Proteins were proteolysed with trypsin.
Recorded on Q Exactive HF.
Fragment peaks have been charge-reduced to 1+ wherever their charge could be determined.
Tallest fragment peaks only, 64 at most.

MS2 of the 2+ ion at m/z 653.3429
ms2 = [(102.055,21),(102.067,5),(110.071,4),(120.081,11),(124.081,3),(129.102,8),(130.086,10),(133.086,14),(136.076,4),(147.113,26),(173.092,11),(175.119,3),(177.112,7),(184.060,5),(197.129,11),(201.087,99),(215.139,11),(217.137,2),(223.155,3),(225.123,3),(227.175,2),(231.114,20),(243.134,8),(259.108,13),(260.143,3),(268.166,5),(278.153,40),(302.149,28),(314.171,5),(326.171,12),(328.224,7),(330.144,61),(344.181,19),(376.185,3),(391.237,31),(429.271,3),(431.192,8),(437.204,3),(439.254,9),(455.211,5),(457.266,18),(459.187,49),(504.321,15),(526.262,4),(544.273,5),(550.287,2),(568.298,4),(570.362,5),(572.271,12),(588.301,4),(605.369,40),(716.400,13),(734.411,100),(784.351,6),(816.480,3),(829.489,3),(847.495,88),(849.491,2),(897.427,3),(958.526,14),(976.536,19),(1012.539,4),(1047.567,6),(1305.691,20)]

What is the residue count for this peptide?
It contains 11 residues.

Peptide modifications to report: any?
Yes, report cyclisation to pyroglutamate on the N-terminus.

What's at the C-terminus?
Lysine [K].

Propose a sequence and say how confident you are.
[-17.0265]-QFAEIETLLMK
Conf.: 99%

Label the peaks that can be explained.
[(734.411, "y6"), (201.087, "AE internal"), (847.495, "y7"), (330.144, "b3"), (459.187, "b4"), (605.369, "y5"), (278.153, "y2"), (391.237, "y3"), (302.149, "a3"), (147.113, "y1"), (102.055, "imm E"), (231.114, "a2"), (976.536, "y8"), (344.181, "IET internal"), (457.266, "IETL internal"), (504.321, "y4"), (958.526, "y8-H2O"), (716.400, "y6-H2O"), (259.108, "b2"), (326.171, "IET-H2O internal"), (572.271, "b5"), (197.129, "TL-H2O internal"), (120.081, "imm F"), (215.139, "TL internal"), (173.092, "AE-CO internal"), (130.086, "y1-NH3"), (431.192, "a4"), (243.134, "EI internal"), (129.102, "y1-H2O"), (328.224, "TLL internal"), (784.351, "b7-H2O"), (1047.567, "y9"), (314.171, "AEI internal"), (544.273, "a5"), (897.427, "b8-H2O"), (225.123, "EI-H2O internal"), (260.143, "y2-H2O"), (829.489, "y7-H2O"), (227.175, "LL internal")]

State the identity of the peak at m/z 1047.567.
You are looking at y9 at m/z 1047.567, which corresponds to the last 9 residues (AEIETLLMK), charge 1+.

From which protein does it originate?
SWI/SNF complex subunit SWI3C (SWI3C, Q9XI07), residues 626 to 636; it is shared, with other genes numbering 3.

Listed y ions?
y1, y2, y3, y4, y5, y6, y7, y8 and y9.